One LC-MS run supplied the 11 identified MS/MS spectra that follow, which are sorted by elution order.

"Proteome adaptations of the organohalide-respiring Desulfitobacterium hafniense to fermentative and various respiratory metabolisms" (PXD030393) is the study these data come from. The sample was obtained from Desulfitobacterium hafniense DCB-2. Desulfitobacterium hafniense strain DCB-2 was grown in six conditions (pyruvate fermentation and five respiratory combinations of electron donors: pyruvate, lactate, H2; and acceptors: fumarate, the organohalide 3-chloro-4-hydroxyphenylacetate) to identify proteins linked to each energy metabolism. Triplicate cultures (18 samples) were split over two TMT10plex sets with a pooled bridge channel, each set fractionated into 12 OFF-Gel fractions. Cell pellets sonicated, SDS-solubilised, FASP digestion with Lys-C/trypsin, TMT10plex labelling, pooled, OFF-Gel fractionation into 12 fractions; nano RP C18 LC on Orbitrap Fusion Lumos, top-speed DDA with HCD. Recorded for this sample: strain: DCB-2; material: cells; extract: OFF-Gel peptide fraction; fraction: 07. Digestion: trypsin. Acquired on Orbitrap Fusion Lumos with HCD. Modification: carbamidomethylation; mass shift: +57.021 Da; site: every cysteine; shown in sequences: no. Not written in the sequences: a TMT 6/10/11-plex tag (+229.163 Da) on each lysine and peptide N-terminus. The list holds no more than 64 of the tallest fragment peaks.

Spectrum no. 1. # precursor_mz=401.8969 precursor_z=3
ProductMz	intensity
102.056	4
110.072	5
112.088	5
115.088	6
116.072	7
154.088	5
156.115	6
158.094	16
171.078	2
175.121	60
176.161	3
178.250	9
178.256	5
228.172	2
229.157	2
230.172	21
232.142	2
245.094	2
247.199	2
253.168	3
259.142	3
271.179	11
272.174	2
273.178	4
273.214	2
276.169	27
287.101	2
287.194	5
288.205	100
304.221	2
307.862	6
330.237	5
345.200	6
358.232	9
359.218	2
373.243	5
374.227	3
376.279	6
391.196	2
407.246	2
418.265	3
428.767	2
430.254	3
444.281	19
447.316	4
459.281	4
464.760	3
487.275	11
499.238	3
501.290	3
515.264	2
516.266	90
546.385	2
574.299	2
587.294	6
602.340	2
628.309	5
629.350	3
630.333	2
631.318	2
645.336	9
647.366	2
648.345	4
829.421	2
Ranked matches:
* QELGRDTR | 0.95
Molecular formula: C46[13C]4H87N16[15N]O17; Organism: Desulfitobacterium hafniense
Fragment ions:
- imm(E), 102.056
- imm(R-17), 112.088
- y1-17, 158.094
- y1, 175.121
- cleaved tag, 230.172
- y2-17, 259.142
- y2, 276.169
- a1, 330.237
- b1, 358.232
- y3, 391.196
- b5^2, 407.246
- a2, 459.281
- b6^2, 464.760
- b2, 487.275
- y5-17, 587.294
- prec^2, 602.340
- y7-17, 829.421

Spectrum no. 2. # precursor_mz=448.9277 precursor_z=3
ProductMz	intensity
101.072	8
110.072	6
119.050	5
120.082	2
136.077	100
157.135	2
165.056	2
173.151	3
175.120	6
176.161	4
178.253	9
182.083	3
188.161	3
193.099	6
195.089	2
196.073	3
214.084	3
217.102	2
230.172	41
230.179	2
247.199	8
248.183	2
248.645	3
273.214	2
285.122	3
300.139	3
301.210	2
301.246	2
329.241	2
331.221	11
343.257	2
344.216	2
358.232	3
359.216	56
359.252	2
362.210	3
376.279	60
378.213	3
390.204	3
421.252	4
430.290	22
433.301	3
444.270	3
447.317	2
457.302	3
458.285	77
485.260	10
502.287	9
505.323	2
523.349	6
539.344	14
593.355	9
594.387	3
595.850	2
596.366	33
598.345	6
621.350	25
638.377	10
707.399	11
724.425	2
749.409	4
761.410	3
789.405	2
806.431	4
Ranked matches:
* EVYQGYK | 0.99
Molecular formula: C57[13C]8H99N11[15N]2O17; Organism: Desulfitobacterium hafniense
Fragment ions:
- imm(Q), 101.072
- imm(Y), 136.077
- cleaved tag, 230.172
- a1, 331.221
- b1, 359.216
- y1-17, 359.252
- y1, 376.279
- a2, 430.290
- b2, 458.285
- y2, 539.344
- a3, 593.355
- y3, 596.366
- b3, 621.350
- y4-17, 707.399
- y4, 724.425
- b4, 749.409
- b5-17, 789.405
- b5, 806.431

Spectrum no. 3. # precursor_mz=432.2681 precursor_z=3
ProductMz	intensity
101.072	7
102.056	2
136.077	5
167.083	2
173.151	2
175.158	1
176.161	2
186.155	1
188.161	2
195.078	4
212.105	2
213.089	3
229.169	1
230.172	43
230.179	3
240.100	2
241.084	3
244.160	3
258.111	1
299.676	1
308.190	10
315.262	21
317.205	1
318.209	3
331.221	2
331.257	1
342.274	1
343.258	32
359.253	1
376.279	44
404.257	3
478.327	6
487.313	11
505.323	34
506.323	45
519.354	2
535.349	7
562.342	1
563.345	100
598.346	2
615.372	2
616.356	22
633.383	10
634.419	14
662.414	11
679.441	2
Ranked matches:
* IYGVQEK | 0.99
Molecular formula: C54[13C]8H101N11[15N]2O16; Organism: Desulfitobacterium hafniense
Fragment ions:
- imm(Q), 101.072
- imm(E), 102.056
- imm(Y), 136.077
- cleaved tag, 230.172
- QE-18 internal, 240.100
- y2-18^2, 244.160
- QE internal, 258.111
- y3-18^2, 308.190
- a1, 315.262
- b1, 343.258
- y1-17, 359.253
- y1, 376.279
- a2, 478.327
- y2-18, 487.313
- y2, 505.323
- b2, 506.323
- a3, 535.349
- b3, 563.345
- y3-18, 615.372
- y3-17, 616.356
- y3, 633.383
- a4, 634.419
- b4, 662.414

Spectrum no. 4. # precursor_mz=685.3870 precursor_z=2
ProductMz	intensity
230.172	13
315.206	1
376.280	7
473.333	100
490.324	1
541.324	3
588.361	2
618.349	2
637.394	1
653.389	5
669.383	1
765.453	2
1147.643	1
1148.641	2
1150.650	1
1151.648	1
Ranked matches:
* M[Oxidation]LDQFNK | 0.90
Molecular formula: C55[13C]8H102N12[15N]2O17S; Organism: Desulfitobacterium hafniense
Fragment ions:
- cleaved tag, 230.172
- y1, 376.280
- y2, 490.324
- y3, 637.394
- y4, 765.453

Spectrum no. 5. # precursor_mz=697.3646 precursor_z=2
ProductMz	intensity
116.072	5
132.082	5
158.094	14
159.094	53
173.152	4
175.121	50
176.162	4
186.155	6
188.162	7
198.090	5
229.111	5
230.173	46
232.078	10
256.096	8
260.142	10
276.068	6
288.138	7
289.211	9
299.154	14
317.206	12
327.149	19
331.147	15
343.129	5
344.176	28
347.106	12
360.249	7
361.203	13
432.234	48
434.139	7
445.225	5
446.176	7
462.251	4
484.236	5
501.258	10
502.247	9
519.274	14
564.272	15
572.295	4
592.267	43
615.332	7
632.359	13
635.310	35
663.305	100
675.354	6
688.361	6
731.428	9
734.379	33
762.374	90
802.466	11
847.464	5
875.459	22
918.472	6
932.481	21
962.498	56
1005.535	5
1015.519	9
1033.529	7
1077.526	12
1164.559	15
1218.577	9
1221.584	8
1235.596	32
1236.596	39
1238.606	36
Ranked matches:
* SDCAVIGTWR | 0.99
Molecular formula: C57[13C]4H97N16[15N]O18S; Organism: Desulfitobacterium hafniense
Fragment ions:
- y1-17, 158.094
- imm(W), 159.094
- y1, 175.121
- cleaved tag, 230.173
- CA internal, 232.078
- TW-28 internal, 260.142
- DC internal, 276.068
- TW internal, 288.138
- a1, 289.211
- b1, 317.206
- CAV internal, 331.147
- y2-17, 344.176
- DCA internal, 347.106
- y2, 361.203
- b2, 432.234
- y3-17, 445.225
- DCAV internal, 446.176
- y3, 462.251
- y4-18, 501.258
- y4-17, 502.247
- y4, 519.274
- a3, 564.272
- b3, 592.267
- y5-17, 615.332
- y5, 632.359
- a4, 635.310
- b4, 663.305
- prec-18^2, 688.361
- y6, 731.428
- a5, 734.379
- b5, 762.374
- y7, 802.466
- a6, 847.464
- b6, 875.459
- b7, 932.481
- y8, 962.498
- a8, 1005.535
- b8-18, 1015.519
- b8, 1033.529
- y9, 1077.526

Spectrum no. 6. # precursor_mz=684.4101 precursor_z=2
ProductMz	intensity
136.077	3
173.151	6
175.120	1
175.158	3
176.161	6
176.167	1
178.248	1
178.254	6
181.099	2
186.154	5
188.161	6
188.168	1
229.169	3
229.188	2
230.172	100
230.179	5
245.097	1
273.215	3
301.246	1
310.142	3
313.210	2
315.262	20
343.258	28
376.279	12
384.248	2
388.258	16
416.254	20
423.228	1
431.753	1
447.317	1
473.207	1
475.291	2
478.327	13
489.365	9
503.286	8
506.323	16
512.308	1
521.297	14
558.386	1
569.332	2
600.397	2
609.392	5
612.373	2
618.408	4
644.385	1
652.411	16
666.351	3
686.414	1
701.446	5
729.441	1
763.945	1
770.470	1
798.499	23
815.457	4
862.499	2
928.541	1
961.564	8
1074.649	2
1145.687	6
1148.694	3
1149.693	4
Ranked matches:
* LYPM[Oxidation]EIK | 0.98
Molecular formula: C58[13C]8H108N10[15N]2O16S; Organism: Desulfitobacterium hafniense
Fragment ions:
- imm(Y), 136.077
- cleaved tag, 230.172
- a1, 315.262
- b1, 343.258
- y1, 376.279
- y5^2, 431.753
- a2, 478.327
- y2, 489.365
- b2, 506.323
- y3-18, 600.397
- y3, 618.408
- prec-64^2, 652.411
- b4-64, 686.414
- y4-64, 701.446
- y5-64, 798.499
- b5-64, 815.457
- y5, 862.499
- b6-64, 928.541
- y6-64, 961.564

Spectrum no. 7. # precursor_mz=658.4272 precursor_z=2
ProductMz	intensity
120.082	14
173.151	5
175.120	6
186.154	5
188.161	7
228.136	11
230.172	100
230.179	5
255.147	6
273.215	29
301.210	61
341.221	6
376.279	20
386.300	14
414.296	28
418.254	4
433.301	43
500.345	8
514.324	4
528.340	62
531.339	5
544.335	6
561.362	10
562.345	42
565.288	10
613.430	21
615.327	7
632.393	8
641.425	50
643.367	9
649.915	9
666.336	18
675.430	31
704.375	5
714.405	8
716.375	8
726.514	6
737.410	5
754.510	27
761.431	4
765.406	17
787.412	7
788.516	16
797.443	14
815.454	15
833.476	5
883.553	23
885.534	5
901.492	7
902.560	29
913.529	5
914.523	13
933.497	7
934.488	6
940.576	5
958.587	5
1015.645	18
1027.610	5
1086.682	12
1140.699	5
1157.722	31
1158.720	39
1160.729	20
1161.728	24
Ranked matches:
* AINLIEGK | 0.99
Molecular formula: C54[13C]8H108N12[15N]2O16; Organism: Desulfitobacterium hafniense
Fragment ions:
- IN internal, 228.136
- cleaved tag, 230.172
- a1, 273.215
- b1, 301.210
- INL internal, 341.221
- y1, 376.279
- a2, 386.300
- b2, 414.296
- y2, 433.301
- a3, 500.345
- b3, 528.340
- y3-18, 544.335
- y3, 562.345
- a4, 613.430
- b4, 641.425
- prec-17^2, 649.915
- y4, 675.430
- a5, 726.514
- b5, 754.510
- y5, 788.516
- b6, 883.553
- y6-17, 885.534
- y6, 902.560
- b7, 940.576
- y7, 1015.645
Likely interfering peptide: VGQEATVIINSAGQK, charge 3, m/z 658.39; its peaks: b3 514.324, y3 561.362, b4 643.367, b5 714.405, b6 815.454, y6 833.476, b7 914.523, b8 1027.610, b9 1140.699, y9 1158.720

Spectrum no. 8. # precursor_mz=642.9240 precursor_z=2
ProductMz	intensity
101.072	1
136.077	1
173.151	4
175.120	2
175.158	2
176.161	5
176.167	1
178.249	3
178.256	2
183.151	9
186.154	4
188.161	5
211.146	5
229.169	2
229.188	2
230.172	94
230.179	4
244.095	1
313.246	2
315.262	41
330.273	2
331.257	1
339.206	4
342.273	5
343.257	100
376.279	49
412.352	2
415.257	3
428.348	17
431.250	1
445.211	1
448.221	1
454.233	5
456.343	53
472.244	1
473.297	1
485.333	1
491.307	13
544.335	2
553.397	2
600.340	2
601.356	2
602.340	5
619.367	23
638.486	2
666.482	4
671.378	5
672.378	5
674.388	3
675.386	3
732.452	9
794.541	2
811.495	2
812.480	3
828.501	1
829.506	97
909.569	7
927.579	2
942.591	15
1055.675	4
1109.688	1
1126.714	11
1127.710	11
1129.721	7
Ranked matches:
* LIPIQDK | 0.99
Molecular formula: C54[13C]8H107N11[15N]2O15; Organism: Desulfitobacterium hafniense
Fragment ions:
- imm(Q), 101.072
- IP-28 internal, 183.151
- IP internal, 211.146
- cleaved tag, 230.172
- QD internal, 244.095
- a1, 315.262
- PIQ internal, 339.206
- b1, 343.257
- y1, 376.279
- y5^2, 415.257
- a2, 428.348
- PIQD internal, 454.233
- b2, 456.343
- y2-18, 473.297
- y2, 491.307
- b3, 553.397
- y3-18, 601.356
- y3-17, 602.340
- y3, 619.367
- a4, 638.486
- b4, 666.482
- y4, 732.452
- b5, 794.541
- y5-18, 811.495
- y5-17, 812.480
- y5, 829.506
- b6, 909.569
- y6, 942.591

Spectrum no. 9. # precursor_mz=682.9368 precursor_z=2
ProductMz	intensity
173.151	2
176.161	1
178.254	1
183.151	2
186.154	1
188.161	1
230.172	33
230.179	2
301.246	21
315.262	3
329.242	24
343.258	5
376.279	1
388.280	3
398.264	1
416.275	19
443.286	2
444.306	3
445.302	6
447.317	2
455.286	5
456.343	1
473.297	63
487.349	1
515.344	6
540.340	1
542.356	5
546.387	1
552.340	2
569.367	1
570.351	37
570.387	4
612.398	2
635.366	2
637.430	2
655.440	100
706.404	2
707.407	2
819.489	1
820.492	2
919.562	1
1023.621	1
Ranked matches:
* IYEAIVAK | 0.90
Molecular formula: C59[13C]8H111N11[15N]2O16; Organism: Desulfitobacterium hafniense
Fragment ions:
- cleaved tag, 230.172
- a1, 315.262
- b1, 343.258
- y1, 376.279
- y2, 447.317
- y3, 546.387
- b3, 635.366
- b4, 706.404
- b5, 819.489

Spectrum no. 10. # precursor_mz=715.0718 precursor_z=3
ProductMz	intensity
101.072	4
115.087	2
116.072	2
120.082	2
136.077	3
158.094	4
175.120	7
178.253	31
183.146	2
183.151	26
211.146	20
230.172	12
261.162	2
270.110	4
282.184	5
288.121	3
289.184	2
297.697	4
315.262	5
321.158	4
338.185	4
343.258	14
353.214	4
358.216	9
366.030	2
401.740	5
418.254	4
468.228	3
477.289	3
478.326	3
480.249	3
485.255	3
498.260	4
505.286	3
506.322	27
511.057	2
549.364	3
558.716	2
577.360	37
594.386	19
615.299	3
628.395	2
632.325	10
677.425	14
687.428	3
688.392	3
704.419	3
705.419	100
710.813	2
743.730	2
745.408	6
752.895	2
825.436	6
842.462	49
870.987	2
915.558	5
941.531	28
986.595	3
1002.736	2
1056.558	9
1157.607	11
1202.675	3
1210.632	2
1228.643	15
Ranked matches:
* LYAQPLATDVPLFFYR | 0.99
Molecular formula: C102[13C]4H156N21[15N]O25; Organism: Desulfitobacterium hafniense
Fragment ions:
- imm(Q), 101.072
- imm(F), 120.082
- imm(Y), 136.077
- y1-17, 158.094
- y1, 175.120
- PL-28 internal, 183.151
- PL internal, 211.146
- cleaved tag, 230.172
- LF internal, 261.162
- ATD-18 internal, 270.110
- PLA internal, 282.184
- ATD internal, 288.121
- a1, 315.262
- y2-17, 321.158
- y2, 338.185
- b1, 343.258
- PLF internal, 358.216
- y3-17, 468.228
- a2, 478.326
- y3, 485.255
- PLATD internal, 498.260
- PLFF internal, 505.286
- b2, 506.322
- a3, 549.364
- b3, 577.360
- y4-17, 615.299
- y4, 632.325
- a4, 677.425
- b4-17, 688.392
- b4, 705.419
- y5, 745.408
- y6-17, 825.436
- y6, 842.462
- b6, 915.558
- y7, 941.531
- b7, 986.595
- y8, 1056.558
- y9, 1157.607
- b9, 1202.675
- y10-18, 1210.632
- y10, 1228.643

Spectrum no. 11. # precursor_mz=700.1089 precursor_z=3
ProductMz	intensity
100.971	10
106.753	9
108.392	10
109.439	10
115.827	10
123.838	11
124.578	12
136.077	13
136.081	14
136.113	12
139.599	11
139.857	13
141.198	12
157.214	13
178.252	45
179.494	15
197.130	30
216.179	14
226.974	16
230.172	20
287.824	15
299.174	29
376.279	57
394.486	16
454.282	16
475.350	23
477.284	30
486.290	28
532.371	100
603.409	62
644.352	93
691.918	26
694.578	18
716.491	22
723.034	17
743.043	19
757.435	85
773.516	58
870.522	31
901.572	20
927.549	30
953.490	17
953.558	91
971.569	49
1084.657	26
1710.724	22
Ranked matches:
* TSPEILTILQGLAGVK | 0.99
Molecular formula: C90[13C]8H170N20[15N]2O27; Organism: Desulfitobacterium hafniense
Fragment ions:
- cleaved tag, 230.172
- LQG internal, 299.174
- y1, 376.279
- y2, 475.350
- y3, 532.371
- y4, 603.409
- b4, 644.352
- y5, 716.491
- b5, 757.435
- y6, 773.516
- b6, 870.522
- y7, 901.572
- b7-18, 953.558
- b7, 971.569
- b8, 1084.657